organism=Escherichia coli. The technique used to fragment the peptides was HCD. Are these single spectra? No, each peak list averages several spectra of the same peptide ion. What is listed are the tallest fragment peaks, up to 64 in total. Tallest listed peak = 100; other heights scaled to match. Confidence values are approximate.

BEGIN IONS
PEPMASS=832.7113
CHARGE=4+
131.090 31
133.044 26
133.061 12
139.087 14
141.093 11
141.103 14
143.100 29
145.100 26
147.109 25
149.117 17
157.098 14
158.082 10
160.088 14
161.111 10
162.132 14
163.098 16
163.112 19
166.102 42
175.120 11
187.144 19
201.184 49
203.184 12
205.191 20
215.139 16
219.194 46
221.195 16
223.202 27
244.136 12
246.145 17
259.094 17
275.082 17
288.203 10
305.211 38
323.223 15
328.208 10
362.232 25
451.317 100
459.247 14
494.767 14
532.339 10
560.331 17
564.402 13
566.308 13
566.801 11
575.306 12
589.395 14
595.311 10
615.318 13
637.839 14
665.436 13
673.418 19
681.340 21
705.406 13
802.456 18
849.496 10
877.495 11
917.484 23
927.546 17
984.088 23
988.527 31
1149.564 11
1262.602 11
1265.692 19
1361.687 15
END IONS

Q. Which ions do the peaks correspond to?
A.
451.317,y1 +K[+304.2054]
564.402,y2 +I
665.436,y3 +T
1265.692,y9
849.496,y10^2 +K[+304.2054]
927.546,y12^2 +GV
984.088,y13^2 +L
362.232,b1 +[+304.2054]-G
560.331,b3 +PT
673.418,b4 +L
802.456,b5 +E
917.484,b6 +D
988.527,b7 +A
1262.602,b9 +C[+57.0215]N
1361.687,b10 +V
532.339,a3
589.395,int GVK[+304.2054]
133.044,immonium C(cam)
305.211,whole tag

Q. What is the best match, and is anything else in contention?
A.
  [+304.2054]-GPTLEDAC[+57.0215]NVLGVK[+304.2054]PTDDATTIK[+304.2054] | 0.99

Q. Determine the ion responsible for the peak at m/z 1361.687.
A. m/z 1361.687 corresponds to b10, i.e. the first 10 residues (GPTLEDACNV), charge 1+.

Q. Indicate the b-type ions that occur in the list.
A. b1, b3, b4, b5, b6, b7, b9 and b10.